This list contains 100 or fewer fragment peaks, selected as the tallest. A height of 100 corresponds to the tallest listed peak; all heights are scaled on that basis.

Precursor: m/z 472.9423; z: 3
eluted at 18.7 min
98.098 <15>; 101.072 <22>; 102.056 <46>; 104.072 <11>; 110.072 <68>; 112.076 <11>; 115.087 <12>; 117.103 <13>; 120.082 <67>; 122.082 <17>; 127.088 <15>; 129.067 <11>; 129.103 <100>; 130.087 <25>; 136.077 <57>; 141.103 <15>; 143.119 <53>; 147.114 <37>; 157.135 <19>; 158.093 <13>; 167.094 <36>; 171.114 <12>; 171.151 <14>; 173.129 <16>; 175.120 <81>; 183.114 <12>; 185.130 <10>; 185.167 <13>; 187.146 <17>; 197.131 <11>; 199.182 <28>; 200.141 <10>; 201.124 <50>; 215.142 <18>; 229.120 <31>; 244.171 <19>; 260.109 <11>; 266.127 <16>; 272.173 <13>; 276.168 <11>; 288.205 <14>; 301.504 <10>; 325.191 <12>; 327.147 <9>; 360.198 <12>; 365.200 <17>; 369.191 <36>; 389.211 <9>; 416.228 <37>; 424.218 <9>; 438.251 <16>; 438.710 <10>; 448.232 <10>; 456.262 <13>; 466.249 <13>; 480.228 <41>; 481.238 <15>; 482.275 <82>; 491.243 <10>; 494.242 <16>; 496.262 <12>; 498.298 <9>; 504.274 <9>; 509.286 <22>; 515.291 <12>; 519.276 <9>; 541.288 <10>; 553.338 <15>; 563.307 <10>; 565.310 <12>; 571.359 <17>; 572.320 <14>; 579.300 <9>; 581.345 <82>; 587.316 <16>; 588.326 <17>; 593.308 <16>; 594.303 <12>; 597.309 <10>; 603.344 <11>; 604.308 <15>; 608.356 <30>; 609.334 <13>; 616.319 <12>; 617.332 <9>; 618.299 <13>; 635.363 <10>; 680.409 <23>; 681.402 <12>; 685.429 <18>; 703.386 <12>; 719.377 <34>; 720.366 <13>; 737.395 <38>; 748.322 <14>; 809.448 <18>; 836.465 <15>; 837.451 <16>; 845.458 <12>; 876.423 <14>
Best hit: RPDLVVEVAH[Carbamidomethyl]PK, 0.90
Calculated mass: 1415.7885 Da
Precursor error: +11.7 ppm
Share of listed intensity explained: 35%
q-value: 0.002
Source protein: Aspartate dehydrogenase domain-containing protein (ASPDH, A6ND91)
Position in protein: 67-78
Precursor neutral mass: 1415.805 Da
Order not shown by the fragments: R1-D3
Fragment assignments: {"102.056": "imm. E", "110.072": "imm. H", "129.103": "y1-H2O", "130.087": "y1-NH3", "147.114": "y1", "244.171": "y2", "360.198": "y6-H2O++", "369.191": "b3", "438.251": "y3", "482.275": "b4", "494.242": "EVAH[Carbamidomethyl] internal", "509.286": "y4", "581.345": "b5", "587.316": "b10++", "608.356": "y5", "680.409": "b6", "719.377": "y6-H2O", "720.366": "y6-NH3", "737.395": "y6", "809.448": "b7", "836.465": "y7"}

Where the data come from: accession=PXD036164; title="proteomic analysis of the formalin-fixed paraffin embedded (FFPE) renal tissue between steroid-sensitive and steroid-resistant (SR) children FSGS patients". Organism(s): Homo sapiens. FFPE sections deparaffinized (xylene, ethanol series), lysed/reduced/alkylated at 99°C, trypsin digested, C18 desalted; EASY-nLC 1200 C18 75 min gradient on Q Exactive HF-X, DDA, HCD. Protease used: trypsin. Ions fragmented via HCD.